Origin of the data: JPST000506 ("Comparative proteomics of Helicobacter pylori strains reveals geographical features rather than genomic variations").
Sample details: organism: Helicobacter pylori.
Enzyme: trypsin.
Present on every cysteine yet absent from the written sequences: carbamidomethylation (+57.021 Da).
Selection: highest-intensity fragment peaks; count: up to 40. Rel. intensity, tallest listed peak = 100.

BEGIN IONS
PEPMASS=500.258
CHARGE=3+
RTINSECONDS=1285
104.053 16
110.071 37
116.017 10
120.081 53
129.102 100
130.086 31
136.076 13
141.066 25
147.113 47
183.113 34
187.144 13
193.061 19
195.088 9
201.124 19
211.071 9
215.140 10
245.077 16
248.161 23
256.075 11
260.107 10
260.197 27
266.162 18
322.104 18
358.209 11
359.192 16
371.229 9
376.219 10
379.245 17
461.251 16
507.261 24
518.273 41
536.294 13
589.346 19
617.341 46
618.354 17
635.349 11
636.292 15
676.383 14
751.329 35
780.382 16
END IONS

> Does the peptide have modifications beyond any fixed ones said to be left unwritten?
None to report.

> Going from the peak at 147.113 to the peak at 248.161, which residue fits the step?
Gap of 101.048 observed, consistent with residue mass 101.048 for threonine (T).

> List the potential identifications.
EVIHGVIDEMQTK (confidence 99%)

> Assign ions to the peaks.
129.102 → y(1)-H2O
147.113 → y(1)
617.341 → b(6)-H2O
518.273 → b(5)-H2O
110.071 → imm(H)
751.329 → y(6)
130.086 → y(1)-NH3
507.261 → y(4)
248.161 → y(2)
201.124 → a(2)
359.192 → y(3)-NH3
104.053 → imm(M)
461.251 → b(4)-H2O
245.077 → internal-DE
635.349 → b(6)
358.209 → y(3)-H2O
260.107 → internal-MQ
376.219 → y(3)
195.088 → internal-HG

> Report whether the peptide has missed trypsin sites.
No missed cleavages.

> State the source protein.
Outer membrane protein HopI (BCM300_01094, A0A238GWC4, Helicobacter pylori), residues 499 to 511 (other genes whose proteins hold it: 4).

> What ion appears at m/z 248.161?
mz=248.161; ion=y(2); description=the last 2 residues (TK), charge 1+

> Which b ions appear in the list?
b6.